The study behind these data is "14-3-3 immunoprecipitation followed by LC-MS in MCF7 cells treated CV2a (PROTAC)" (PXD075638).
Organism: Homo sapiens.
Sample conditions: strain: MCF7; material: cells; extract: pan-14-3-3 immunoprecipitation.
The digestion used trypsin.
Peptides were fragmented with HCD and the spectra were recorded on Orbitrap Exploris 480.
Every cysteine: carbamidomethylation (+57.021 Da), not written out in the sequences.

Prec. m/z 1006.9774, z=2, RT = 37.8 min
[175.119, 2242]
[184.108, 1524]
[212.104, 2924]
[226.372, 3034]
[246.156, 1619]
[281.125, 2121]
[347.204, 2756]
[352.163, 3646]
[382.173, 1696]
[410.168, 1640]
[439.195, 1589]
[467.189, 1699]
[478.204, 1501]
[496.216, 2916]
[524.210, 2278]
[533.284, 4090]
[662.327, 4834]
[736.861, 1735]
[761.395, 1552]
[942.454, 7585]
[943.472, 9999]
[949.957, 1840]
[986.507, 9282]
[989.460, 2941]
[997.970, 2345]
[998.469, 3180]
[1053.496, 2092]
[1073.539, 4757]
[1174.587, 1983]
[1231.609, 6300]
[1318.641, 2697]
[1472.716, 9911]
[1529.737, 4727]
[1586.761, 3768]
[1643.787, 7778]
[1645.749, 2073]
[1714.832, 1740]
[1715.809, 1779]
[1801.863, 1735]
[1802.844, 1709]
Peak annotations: nothing assigned
ID: unassigned
Neutral mass: 2011.940 Da